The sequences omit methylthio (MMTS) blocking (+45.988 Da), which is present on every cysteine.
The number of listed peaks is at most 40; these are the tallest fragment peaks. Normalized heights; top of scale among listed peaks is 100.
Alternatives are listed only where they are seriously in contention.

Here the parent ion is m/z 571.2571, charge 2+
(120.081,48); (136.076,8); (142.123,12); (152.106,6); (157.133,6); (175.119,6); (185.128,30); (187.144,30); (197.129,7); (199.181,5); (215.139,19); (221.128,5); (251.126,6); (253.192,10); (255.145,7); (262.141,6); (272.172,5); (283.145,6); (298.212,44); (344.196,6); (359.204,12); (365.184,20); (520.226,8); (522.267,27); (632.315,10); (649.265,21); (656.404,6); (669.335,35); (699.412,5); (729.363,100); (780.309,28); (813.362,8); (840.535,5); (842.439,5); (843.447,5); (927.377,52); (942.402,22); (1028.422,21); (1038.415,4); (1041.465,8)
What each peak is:
* 262.141 = y2
* 520.226 = y4
* 649.265 = y5
* 780.309 = y6
* 927.377 = y7
* 1028.422 = y8
* 215.139 = b2
* 197.129 = b2-H2O
* 344.196 = b3-H2O
* 187.144 = a2
* 120.081 = imm(F)
Best match: LTFMEEEDK
Confidence in the match: 99%
Other possibilities: none close
Formula: C49H76N10O19S
Monoisotopic mass: 1140.5009 Da
Error: -1.1 ppm
Bonds covered: 6 of 8
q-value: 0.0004
Neutral mass: 1140.500 Da
Order not shown by the fragments: D8-K9

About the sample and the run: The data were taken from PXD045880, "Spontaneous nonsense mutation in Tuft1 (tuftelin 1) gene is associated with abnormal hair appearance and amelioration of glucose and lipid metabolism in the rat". The sample originates from Rattus norvegicus. The sample: strain: BXH6 recombinant inbred; material: liver; genotype: Tuft1 nonsense mutant. Protein digestion was performed with trypsin. Fragmentation by HCD; spectra measured on Orbitrap Exploris 480.